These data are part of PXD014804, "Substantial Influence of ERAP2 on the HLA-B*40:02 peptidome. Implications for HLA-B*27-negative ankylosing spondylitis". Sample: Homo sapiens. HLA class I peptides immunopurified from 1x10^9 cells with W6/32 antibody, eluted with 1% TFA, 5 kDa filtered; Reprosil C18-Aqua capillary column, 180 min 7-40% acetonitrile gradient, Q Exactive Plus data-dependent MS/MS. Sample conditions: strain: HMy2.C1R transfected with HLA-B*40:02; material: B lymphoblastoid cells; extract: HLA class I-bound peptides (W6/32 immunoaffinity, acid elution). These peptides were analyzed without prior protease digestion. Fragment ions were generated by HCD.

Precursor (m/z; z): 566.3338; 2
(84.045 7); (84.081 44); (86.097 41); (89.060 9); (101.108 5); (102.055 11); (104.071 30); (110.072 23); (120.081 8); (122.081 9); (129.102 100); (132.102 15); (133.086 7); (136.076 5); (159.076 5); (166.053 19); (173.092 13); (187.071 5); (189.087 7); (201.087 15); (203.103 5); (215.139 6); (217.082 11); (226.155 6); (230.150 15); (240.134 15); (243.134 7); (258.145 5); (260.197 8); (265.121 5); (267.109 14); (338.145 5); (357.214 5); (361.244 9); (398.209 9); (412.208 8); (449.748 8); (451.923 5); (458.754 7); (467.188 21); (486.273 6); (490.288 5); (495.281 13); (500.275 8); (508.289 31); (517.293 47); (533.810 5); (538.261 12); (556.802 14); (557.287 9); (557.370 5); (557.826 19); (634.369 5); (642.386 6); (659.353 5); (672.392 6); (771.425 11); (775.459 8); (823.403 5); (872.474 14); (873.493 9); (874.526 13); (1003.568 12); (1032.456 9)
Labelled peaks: {"y1": 132.10, "y2": 260.20, "y3": 361.24, "y4": 490.29, "y7": 775.46, "y8": 874.53, "y9": 1003.57, "b2": 258.15, "b3": 357.21, "b6": 642.39, "b7": 771.43, "b8": 872.47, "b2-H2O": 240.13, "a1": 101.11, "a2": 230.15, "prec-NH3^2": 557.83, "Imm-E-H2O": 84.05, "Imm-K-NH3": 84.08, "Imm-L/I": 86.10, "Imm-E": 102.06}
Peptide: KEVTAIETKL
Estimated probability: 99%
PTMs: none | Monoisotopic mass: 1130.6547 Da | Precursor error: -1.5 ppm | Bonds covered: 7 of 9 | Protein: Structural maintenance of chromosomes protein 1A (SMC1A, Q14683) | Species: Homo sapiens | Order not shown by the fragments: T4-I6